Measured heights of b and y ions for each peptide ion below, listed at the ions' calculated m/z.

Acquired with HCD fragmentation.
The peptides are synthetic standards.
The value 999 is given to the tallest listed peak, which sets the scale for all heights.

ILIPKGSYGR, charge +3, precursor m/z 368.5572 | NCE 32
175.119 77 y1
227.175 113 b2
232.140 26 y2
334.180 201 y6++
382.706 638 y7++
395.204 49 y3
439.248 41 y8++
482.236 74 y4
539.257 999 y5
667.352 447 y6
764.405 484 y7

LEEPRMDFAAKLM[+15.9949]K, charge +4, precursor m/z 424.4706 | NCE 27
147.113 94 y1
243.134 435 b2
268.167 45 y4++
294.148 103 y2
303.686 128 y5++
339.204 135 y6++
372.177 42 b3
407.232 224 y3
412.739 433 y7++
430.217 13 b11+++
441.902 945 y11+++
470.252 11 y8++
484.916 640 y12+++
509.737 19 b8++
516.923 14 b13+++
527.930 999 y13+++
535.327 207 y4
535.772 15 y9++
606.364 436 y5
613.823 23 y10++
644.821 31 b11++
662.349 885 y11++
677.401 156 y6
726.871 58 y12++
824.470 30 y7
871.398 27 b7
1018.466 14 b8
1089.503 11 b9
1160.541 14 b10

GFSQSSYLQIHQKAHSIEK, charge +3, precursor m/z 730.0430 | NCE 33
147.113 105 y1
205.097 342 b2
276.155 109 y2
292.129 105 b3
389.239 64 y3
476.271 196 y4
539.294 80 y9++
595.836 43 y10++
613.330 109 y5
659.865 98 y11++
684.367 127 y6
716.407 180 y12++
797.939 176 y13++
812.462 144 y7
841.455 420 y14++
884.971 999 y15++
949.000 66 y16++
992.516 471 y17++
1077.580 329 y9
1190.664 117 y10
1318.723 69 y11
1431.807 37 y12

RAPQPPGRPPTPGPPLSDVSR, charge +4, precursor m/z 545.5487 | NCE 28
175.119 15 y1
227.132 46 b4++
228.146 31 b2
262.151 7 y2
275.658 7 b5++
282.143 4 y5++
325.198 8 b3
352.202 10 b10+++
361.219 37 y3
385.884 6 b11+++
387.211 42 y7++
430.746 12 b8++
435.738 360 y8++
437.242 36 b13+++
453.257 286 b4
469.593 21 b14+++
476.246 36 y4
501.944 104 b15+++
512.775 122 y10++
543.962 13 y16+++
563.278 154 y5
576.313 191 y17+++
578.323 320 b11++
647.362 58 b6
655.360 999 b13++
660.351 8 y13++
676.362 59 y6
703.886 15 b14++
704.384 20 b7
766.913 23 y15++
773.415 400 y7
808.955 22 b16++
815.439 236 y16++
863.965 131 y17++
870.468 38 y8
927.489 38 y9
1024.542 11 y10

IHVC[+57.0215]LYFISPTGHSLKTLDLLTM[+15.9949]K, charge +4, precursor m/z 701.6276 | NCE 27
147.113 115 y1
251.150 207 b2
350.219 104 b3
393.702 173 b6++
395.196 73 y3
467.236 127 b7++
508.280 69 y4
510.249 65 b4
523.778 89 b8++
557.643 184 y15+++
567.294 123 b9++
586.654 382 y16+++
621.364 109 y5
623.333 340 b5
624.348 116 y17+++
736.391 80 y6
786.397 483 b6
835.961 939 y15++
837.454 106 b22+++
863.443 44 b15++
879.477 999 y16++
933.465 768 b7
936.019 349 y17++
1009.553 187 y18++
1046.549 133 b8
1133.581 60 b9

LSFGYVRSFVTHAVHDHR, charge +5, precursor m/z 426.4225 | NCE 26
156.593 4 y2++
175.119 59 y1
201.123 67 b2
214.106 8 y3++
282.635 34 y4++
291.148 8 y7+++
312.178 451 y2
324.830 9 y8+++
332.170 11 y5++
357.853 5 y9+++
367.688 44 y6++
427.205 43 y3
435.886 2 y11+++
436.218 63 y7++
455.743 7 b8++
486.742 52 y8++
487.920 20 y12+++
520.943 73 y13+++
522.281 2 b14+++
536.276 20 y9++
564.264 97 y4
575.297 130 y14+++
594.305 999 y15+++
643.327 82 y16+++
653.326 11 y11++
663.332 81 y5
731.377 3 y12++
734.369 76 y6
871.428 11 y7
910.478 40 b8
972.476 2 y8
1057.547 8 b9

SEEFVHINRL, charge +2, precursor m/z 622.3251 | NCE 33
132.102 5 y1
217.082 499 b2
288.203 34 y2
326.698 302 y5++
346.124 534 b3
376.232 85 y6++
402.246 265 y3
449.767 101 y7++
493.193 171 b4
514.288 97 y8++
515.330 398 y4
556.778 47 b9++
578.809 36 y9++
592.261 31 b5
652.389 999 y5
729.320 75 b6
751.457 416 y6
842.404 24 b7
898.526 259 y7
956.447 6 b8
1027.568 210 y8
1112.548 3 b9
1156.611 6 y9

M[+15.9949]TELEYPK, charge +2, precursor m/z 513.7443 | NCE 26
147.113 102 y1
244.166 803 y2
249.090 505 b2
325.181 17 y5++
378.133 157 b3
407.229 464 y3
491.217 90 b4
536.271 405 y4
620.260 101 b5
649.356 779 y5
778.398 999 y6
783.323 79 b6
879.446 409 y7

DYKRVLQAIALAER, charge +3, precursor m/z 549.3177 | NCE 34
175.119 154 y1
244.645 17 y4++
279.098 38 b2
280.164 9 y5++
282.150 14 b4++
304.162 32 y2
331.685 8 b5++
336.706 9 y6++
375.199 221 y3
388.227 18 b6++
452.256 45 b7++
487.775 186 b8++
488.283 417 y4
544.317 66 b9++
559.320 999 y5
563.294 30 b4
579.835 23 b10++
620.380 81 y11++
636.377 9 b11++
662.362 30 b5
672.404 278 y6
684.428 220 y12++
743.441 247 y7
775.446 41 b6
871.500 59 y8
903.505 59 b7
974.542 140 b8
984.584 14 y9
1083.652 8 y10
1087.626 19 b9
1158.663 15 b10